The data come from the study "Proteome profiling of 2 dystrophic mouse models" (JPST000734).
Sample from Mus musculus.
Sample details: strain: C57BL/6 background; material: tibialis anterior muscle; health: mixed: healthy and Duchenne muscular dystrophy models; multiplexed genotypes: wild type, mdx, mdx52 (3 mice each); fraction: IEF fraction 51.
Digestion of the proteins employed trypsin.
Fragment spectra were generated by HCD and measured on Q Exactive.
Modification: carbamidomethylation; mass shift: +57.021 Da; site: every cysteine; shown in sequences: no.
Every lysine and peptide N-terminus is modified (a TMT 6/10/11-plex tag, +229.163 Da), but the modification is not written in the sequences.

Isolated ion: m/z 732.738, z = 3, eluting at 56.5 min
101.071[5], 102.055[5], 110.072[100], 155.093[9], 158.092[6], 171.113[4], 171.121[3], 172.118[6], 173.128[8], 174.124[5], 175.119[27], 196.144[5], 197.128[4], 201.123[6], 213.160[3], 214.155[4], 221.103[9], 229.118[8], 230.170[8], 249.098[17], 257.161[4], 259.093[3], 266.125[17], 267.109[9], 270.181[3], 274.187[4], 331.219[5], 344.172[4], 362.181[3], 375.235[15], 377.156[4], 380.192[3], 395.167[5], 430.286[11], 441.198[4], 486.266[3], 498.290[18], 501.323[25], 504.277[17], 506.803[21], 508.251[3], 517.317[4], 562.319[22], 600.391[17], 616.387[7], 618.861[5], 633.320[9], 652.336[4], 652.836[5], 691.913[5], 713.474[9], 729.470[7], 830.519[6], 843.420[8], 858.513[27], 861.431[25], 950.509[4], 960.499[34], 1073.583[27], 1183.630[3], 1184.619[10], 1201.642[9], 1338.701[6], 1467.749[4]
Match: no peptide assigned
Measured neutral mass: 2195.192 Da